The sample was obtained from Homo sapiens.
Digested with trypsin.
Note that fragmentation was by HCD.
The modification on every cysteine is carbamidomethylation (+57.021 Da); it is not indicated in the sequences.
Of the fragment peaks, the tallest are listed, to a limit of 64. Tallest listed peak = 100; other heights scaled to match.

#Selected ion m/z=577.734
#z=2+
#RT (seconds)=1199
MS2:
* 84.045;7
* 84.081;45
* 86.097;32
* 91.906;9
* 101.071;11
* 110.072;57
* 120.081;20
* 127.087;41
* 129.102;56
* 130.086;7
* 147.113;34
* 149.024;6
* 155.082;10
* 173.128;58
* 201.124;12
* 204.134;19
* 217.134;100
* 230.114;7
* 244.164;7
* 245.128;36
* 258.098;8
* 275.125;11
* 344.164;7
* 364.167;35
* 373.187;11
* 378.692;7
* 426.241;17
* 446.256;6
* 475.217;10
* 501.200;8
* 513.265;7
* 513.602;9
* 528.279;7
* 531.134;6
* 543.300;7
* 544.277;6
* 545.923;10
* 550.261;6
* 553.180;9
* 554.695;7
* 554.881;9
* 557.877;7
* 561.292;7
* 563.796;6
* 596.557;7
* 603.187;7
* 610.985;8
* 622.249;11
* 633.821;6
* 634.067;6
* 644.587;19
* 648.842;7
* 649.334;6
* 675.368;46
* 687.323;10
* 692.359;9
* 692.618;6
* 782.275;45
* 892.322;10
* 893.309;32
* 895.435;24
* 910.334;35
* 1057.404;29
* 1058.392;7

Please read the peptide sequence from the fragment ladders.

Neutral precursor mass: 1153.453 Da, from m/z 577.734 at charge 2+.

y ions, from the C-terminus, starting at water plus a proton (19.018):
y1 147.113: +128.095 = K
y2 204.134: +57.021 = G
y3 364.167: +160.033 = C(+57.02)
y5 622.249: +258.082 = tentatively E + E
y6 782.275: +160.026 = C(+57.02)
y7 910.334: +128.059 = Q
y8 1057.404: +147.070 = F
Delta (MH+ - last y): 97.06 = P

The b ions, taken from the N-terminus, build up from a proton (1.007):
b2 245.128: +244.121 = a gap that could be F + P, or L/I + M
b3 373.187: +128.059 = Q

These singly charged ions give only part of the sequence: PFQC{258.082}CGK.

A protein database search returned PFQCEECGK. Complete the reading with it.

The gap of 258.082 is EE, calculated 258.085.
Calculated mass 1153.453 Da; observed 1153.453 Da.

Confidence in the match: very strong
What each peak is:
217.134,a2+
129.102,y1-H2O+
84.081,imm. K-NH3
782.275,y6+
245.128,b2+
364.167,y3+
910.334,y7+
147.113,y1+
893.309,y7-NH3+
1057.404,y8+
120.081,imm. F
204.134,y2+
373.187,b3+
101.071,imm. Q
622.249,y5+
892.322,y7-H2O+
84.045,imm. E-H2O
130.086,y1-NH3+